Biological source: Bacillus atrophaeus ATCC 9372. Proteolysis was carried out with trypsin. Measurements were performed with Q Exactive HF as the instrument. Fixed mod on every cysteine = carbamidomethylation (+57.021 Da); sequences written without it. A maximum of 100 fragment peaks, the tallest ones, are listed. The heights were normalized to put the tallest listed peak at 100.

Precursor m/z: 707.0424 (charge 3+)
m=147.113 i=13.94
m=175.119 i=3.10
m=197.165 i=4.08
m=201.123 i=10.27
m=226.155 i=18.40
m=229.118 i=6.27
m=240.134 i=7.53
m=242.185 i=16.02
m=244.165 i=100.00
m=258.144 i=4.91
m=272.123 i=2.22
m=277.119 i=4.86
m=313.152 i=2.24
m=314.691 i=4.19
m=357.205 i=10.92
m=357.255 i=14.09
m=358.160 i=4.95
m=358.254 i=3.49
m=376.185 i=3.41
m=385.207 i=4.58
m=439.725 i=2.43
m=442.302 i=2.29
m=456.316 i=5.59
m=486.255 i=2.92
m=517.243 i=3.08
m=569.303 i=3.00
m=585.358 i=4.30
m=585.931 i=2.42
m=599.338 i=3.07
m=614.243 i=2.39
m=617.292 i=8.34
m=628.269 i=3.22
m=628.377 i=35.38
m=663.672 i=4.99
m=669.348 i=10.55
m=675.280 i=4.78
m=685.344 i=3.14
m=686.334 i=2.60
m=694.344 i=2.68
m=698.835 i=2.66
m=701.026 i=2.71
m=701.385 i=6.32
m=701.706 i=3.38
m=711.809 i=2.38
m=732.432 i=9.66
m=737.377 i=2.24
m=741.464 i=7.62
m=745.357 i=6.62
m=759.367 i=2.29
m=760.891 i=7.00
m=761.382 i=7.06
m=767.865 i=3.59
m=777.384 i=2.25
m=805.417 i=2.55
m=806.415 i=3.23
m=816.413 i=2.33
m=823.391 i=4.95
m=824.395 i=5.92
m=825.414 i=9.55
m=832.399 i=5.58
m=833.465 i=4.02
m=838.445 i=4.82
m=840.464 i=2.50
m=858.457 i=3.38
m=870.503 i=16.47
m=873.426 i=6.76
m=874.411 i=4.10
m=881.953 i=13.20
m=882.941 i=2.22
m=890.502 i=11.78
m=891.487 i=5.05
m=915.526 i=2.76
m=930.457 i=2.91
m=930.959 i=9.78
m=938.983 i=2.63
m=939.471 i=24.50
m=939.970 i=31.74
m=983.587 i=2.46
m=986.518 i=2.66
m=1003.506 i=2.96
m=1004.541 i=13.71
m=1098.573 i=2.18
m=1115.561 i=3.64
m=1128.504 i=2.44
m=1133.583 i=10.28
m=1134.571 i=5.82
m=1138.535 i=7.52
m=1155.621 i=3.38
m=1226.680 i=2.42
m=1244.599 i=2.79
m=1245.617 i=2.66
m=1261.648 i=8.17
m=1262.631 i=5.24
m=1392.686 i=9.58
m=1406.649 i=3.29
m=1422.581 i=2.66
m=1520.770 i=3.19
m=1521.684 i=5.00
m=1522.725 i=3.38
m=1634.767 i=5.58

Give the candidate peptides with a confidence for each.
LKDIEKMQENGTFEVLPK - 99%

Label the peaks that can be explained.
y2 = 244.165 | y16(2+) M+1 = 939.970 | y16(2+) = 939.471 | y2-H2O = 226.155 | b2 = 242.185 | y3 = 357.255 | y1 = 147.113 | y9 = 1004.541 | b15(2+) = 881.953 | y8 = 890.502 | y17(3+) = 669.348 | y10 = 1133.583 | int(DI-CO) = 201.123 | y16-NH3(2+) = 930.959 | y6 = 732.432 | y12 = 1392.686 | y14(2+) = 825.414 | y11 = 1261.648 | int(EK-H2O) = 240.134 | y13(2+) = 760.891 | b15-NH3(2+) = 873.426 | int(DI) = 229.118 | y4 = 456.316 | b14(2+) = 832.399 | int(DIE) = 358.160 | b14-H2O(2+) = 823.391 | int(EK) = 258.144 | int(FE) = 277.119 | y5 = 585.358 | y7 = 833.465 | b9 = 1115.561 | int(FEV) = 376.185 | y13 = 1520.770 | b12-H2O(2+) = 685.344 | int(EKMQ) = 517.243 | b5 = 599.338 | y17(2+) = 1003.506 | int(KDIE) = 486.255 | y16-H2O(2+) = 930.457 | y11-NH3 = 1244.599 | p-H2O(3+) = 701.026 | b12(2+) = 694.344 | b8 = 986.518 | b7-H2O = 840.464 | y14-H2O(2+) = 816.413 | b13-NH3(2+) = 759.367
Likely co-fragmented peptide: KQPSQPASAAGDIEIPVTGVR/3 at m/z 707.71, with y1 = 175.119 | b5 = 569.303 | y6 = 628.377 | y7 = 741.464 | y8 = 870.503 | y9 = 983.587 | y12 = 1226.680